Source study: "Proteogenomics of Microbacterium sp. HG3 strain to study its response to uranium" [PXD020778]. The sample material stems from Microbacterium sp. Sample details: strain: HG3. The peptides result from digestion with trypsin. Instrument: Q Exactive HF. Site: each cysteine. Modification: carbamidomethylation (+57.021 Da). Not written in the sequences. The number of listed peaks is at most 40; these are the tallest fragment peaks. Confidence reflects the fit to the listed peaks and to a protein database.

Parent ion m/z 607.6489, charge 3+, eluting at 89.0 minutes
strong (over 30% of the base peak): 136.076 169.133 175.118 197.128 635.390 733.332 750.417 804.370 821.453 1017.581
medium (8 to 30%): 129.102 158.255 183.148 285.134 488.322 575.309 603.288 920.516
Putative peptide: FHGLDYAPVADFSLLR (prob. 99%)
Molecular formula: C86H125N21O23; Calculated mass: 1819.9257 Da; Mass error: -0.5 ppm; Share of listed intensity explained: 92%; Cleavages seen: 9 of 15; Measured neutral mass: 1819.925 Da; Order not fixed by the main ion series: F1-H2, G3-Y6, S13-L15
Assigned peaks: 136.076 is immonium Y | 169.133 is internal PV-CO | 175.118 is y1+ | 197.128 is internal PV | 285.134 is b2+ | 488.322 is y4+ | 635.390 is y5+ | 733.332 is b6+ | 750.417 is y6+ | 804.370 is b7+ | 821.453 is y7+ | 920.516 is y8+ | 1017.581 is y9+